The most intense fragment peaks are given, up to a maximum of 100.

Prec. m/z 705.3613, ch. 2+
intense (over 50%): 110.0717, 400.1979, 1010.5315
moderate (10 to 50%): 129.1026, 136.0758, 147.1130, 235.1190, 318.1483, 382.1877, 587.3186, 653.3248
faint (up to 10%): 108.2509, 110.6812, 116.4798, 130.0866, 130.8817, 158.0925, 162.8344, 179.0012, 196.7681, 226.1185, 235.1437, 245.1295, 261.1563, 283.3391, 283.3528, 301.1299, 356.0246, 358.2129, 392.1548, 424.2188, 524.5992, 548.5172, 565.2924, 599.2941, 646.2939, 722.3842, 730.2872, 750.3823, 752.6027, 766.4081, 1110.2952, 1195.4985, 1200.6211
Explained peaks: 147.1130 = y1 +K | 261.1563 = y2 +N | 424.2188 = y3 +Y | 653.3248 = y6 +TGA | 766.4081 = y7 +I | 1010.5315 = y9 +PF | 400.1979 = b3 +VYH | 129.1026 = y1-H2O | 130.0866 = y1-NH3 | 565.2924 = y10-H2O^2 | 245.1295 = b2-H2O | 382.1877 = b3-H2O | 235.1437 = a2 | 235.1190 = internal HP | 301.1299 = internal YH | 358.2129 = internal PFI | 587.3186 = internal PFITGA | 110.0717 = imm(H) | 136.0758 = imm(Y)
Sequences that fit:
1) VYHPFITGAYNK, 0.99
Mods: none
Theoretical neutral mass: 1408.7139 Da
Precursor error: -4.2 ppm
Bonds covered: 6 of 11
From protein: Vigilin (hdlbpa, A0A8C4IMB9)
Protein positions: 230-241
Protein's organism: Dicentrarchus labrax

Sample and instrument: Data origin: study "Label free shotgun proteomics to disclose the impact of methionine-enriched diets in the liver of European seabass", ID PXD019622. Organism(s): Dicentrarchus labrax. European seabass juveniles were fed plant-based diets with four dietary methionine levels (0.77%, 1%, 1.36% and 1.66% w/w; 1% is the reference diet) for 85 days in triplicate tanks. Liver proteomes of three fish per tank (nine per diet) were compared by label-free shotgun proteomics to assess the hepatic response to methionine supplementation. Conditions of this sample: material: liver; time: 85 days of feeding. Protein cleavage by trypsin. Acquisition instrument: Q Exactive.